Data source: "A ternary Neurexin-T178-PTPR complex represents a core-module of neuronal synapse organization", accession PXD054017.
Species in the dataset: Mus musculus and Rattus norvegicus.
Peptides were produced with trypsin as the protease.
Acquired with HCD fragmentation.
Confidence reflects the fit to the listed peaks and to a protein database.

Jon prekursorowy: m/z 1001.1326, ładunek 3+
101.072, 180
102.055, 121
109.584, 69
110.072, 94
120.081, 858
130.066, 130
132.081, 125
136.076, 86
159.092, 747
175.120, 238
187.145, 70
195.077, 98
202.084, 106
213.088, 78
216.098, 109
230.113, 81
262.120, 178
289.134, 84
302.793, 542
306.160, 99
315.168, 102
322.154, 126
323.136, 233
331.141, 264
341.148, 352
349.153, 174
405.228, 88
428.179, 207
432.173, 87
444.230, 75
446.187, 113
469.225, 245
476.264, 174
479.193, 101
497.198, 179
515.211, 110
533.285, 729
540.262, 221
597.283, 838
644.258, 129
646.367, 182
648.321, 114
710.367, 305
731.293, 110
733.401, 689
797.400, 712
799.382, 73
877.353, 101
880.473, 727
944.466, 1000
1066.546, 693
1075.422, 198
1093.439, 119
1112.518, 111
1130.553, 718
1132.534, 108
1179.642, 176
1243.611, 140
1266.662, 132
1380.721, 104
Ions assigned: 175.120 -> y1; 322.154 -> y2; 469.225 -> y3; 540.262 -> y4; 597.283 -> y5; 710.367 -> y6; 797.400 -> y7; 944.466 -> y8; 1130.553 -> y9; 446.187 -> b4; 1093.439 -> b10; 405.228 -> y3-CH4SO; 476.264 -> y4-CH4SO; 262.120 -> y4-NH3++; 533.285 -> y5-CH4SO; 646.367 -> y6-CH4SO; 733.401 -> y7-CH4SO; 880.473 -> y8-CH4SO; 1066.546 -> y9-CH4SO; 1266.662 -> y11-CH4SO; 213.088 -> b2-H2O; 341.148 -> b3-H2O; 428.179 -> b4-H2O; 515.211 -> b5-H2O; 644.258 -> b6-H2O; 731.293 -> b7-H2O; 1075.422 -> b10-H2O; 102.055 -> a1; 202.084 -> int(NS); 216.098 -> int(QS); 230.113 -> int(TQ); 315.168 -> int(NSL); 331.141 -> int(FNS-H2O); 349.153 -> int(FNS); 432.173 -> int(QSSE); 101.072 -> immonium Q; 120.081 -> immonium F; 159.092 -> immonium W
Candidate: ETQSSESTNEFGIFNSLWFSLGAFM(+15.99)R [strong, 90%]
Elemental formula: C134H193N33O44S; Calculated mass: 3000.3600 Da; Share of listed intensity explained: 81%; Bonds covered: 11 of 25; From protein: Glutamate receptor (Gria2, Q4LG64); Location: 582-607; Protein's organism: Mus musculus; Measured neutral mass: 3000.376 Da